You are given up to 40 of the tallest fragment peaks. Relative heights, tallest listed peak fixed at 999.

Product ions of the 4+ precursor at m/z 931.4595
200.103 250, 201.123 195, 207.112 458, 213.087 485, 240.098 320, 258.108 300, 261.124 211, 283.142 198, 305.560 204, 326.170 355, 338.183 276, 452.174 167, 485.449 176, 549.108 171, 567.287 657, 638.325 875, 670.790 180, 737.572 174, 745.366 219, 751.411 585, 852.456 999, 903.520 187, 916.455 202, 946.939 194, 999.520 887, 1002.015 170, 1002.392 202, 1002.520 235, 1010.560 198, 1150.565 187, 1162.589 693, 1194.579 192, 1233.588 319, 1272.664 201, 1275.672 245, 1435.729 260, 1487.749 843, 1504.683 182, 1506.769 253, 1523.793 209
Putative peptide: AYPYIHYLETLAAQSGAEQEPDLYFTLAQTYR
Reliability: strong, 90%
Also possible: n/a
Intensity explained: 74% | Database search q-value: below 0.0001 | Protein match: DUF2723 domain-containing protein (CT2009, Q8KAY9) | Taxon: Chlorobaculum tepidum | Measured neutral mass: 3721.809 Da | Order not shown by the fragments: A1-H6, Y7-E9, T10-A12, Q14-E20, P21-D22, Q29-T30, Y31-R32
Explained peaks: 338.183 y2 | 567.287 y4 | 638.325 y5 | 751.411 y6 | 852.456 y7 | 999.520 y8 | 1162.589 y9 | 1275.672 y10 | 1487.749 y12 | 745.366 b6 | 1150.565 b9 | 1435.729 b12 | 1506.769 b13 | 1233.588 b10-H2O | 916.455 b17-H2O²⁺ | 207.112 a2 | 200.103 int AQ | 213.087 int PD | 240.098 int EQ-H2O | 258.108 int EQ | 261.124 int YP | 326.170 int PDL

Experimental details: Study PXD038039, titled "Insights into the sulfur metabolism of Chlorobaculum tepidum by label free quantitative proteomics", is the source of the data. The sample material stems from Chlorobaculum tepidum TLS. The sample: material: whole cell lysate; time: 40 hours post incubation. Digest: trypsin. Dissociation method: HCD.